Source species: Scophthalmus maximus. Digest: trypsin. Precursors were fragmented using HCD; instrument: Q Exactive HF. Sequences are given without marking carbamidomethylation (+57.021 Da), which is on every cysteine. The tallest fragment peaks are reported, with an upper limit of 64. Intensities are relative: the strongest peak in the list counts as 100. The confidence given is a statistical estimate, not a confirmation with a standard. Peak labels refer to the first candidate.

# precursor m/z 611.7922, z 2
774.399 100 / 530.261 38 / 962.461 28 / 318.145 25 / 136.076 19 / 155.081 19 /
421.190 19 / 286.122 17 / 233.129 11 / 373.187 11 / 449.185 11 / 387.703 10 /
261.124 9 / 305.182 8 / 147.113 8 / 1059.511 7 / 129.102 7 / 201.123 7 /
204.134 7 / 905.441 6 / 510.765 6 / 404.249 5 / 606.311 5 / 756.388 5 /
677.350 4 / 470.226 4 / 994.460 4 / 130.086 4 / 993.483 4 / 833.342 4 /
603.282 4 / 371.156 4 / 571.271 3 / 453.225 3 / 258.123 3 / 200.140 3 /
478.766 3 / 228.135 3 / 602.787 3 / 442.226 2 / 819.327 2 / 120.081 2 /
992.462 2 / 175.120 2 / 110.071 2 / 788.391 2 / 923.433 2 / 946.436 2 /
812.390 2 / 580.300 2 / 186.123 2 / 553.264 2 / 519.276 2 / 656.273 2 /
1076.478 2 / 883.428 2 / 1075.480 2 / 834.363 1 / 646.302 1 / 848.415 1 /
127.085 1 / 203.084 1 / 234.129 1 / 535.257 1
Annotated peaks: {"y1 +K": 147.11, "y2 +G": 204.13, "y3 +T": 305.18, "y4 +V": 404.25, "y5 +D": 519.28, "y6 +S": 606.31, "y7 +A": 677.35, "y8 +P": 774.40, "y8^2": 387.70, "y9 +M": 905.44, "y9^2": 453.23, "y10 +G": 962.46, "y11 +P": 1059.51, "y11^2": 530.26, "b2 +YP": 261.12, "b3 +G": 318.15, "b4 +M": 449.19, "b8": 819.33, "b11 +VTG": 1076.48, "y1-18": 129.10, "y1-17": 130.09, "y2-18": 186.12, "y8-18": 756.39, "a2": 233.13, "a4": 421.19, "parent-18^2": 602.79, "parent-17^2": 603.28, "int PG-28": 127.09, "int PG": 155.08, "int VT": 201.12, "int PGM": 286.12, "int PASD": 371.16, "int PASDV": 470.23, "int PASDVT": 571.27, "imm. Y": 136.08}
Suggested sequence: YPGMPASDVTGK (prob. 0.99)
Modified residues: none; Calculated mass: 1221.5700 Da; Precursor mass error: -0.1 ppm; Backbone bonds with an ion: 11 of 11; Measured neutral mass: 1221.570 Da; Order not shown by the fragments: none